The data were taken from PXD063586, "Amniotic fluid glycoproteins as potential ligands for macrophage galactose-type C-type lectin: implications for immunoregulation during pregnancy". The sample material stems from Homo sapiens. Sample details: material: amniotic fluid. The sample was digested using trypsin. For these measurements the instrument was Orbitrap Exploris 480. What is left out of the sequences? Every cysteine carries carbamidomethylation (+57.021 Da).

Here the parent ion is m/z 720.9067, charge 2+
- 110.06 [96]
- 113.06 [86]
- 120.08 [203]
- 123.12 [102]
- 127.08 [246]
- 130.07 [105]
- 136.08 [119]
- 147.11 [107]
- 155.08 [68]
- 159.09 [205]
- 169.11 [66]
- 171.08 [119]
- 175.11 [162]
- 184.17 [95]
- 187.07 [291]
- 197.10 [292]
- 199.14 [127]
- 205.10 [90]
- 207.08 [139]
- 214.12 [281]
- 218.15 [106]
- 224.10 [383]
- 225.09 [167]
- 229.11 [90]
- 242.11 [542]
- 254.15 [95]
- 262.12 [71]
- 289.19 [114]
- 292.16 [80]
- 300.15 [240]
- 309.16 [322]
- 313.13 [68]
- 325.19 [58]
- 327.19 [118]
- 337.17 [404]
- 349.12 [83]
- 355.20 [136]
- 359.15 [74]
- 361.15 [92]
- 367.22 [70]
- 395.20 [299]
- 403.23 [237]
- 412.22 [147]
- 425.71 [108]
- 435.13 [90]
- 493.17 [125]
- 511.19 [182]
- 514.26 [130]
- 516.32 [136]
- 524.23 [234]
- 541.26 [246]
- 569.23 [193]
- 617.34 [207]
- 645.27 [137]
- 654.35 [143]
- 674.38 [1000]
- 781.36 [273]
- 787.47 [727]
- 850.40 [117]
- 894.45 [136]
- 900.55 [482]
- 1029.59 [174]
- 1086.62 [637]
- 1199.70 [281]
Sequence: [+26.0157]-QSLGELIGTLNAAK
Match confidence: highly likely, 90%
Mods: an acetaldehyde adduct on the N-terminus
Calculated mass: 1439.7984 Da
Share of listed intensity explained: 56%
Backbone bonds with an ion: 11 of 13
From protein: Triosephosphate isomerase (TPI1, P60174)
Position in protein: 20-33
Organism: Homo sapiens
Residues the ladder does not order: Q1-S2, G8-T9
Peak annotations: 674.38 (y7); 787.47 (y8); 1086.62 (y11); 242.11 (b2); 900.55 (y9); 224.10 (b2-18); 395.20 (b4-17); 187.07 (internal GE); 214.12 (a2); 1199.70 (y12); 541.26 (b5); 300.15 (internal LGE); 403.23 (y4); 524.23 (b5-17); 1029.59 (y10); 225.09 (b2-17); 412.22 (b4); 654.35 (b6); 355.20 (b3); 516.32 (y5); 289.19 (y3); 147.11 (y1); 218.15 (y2)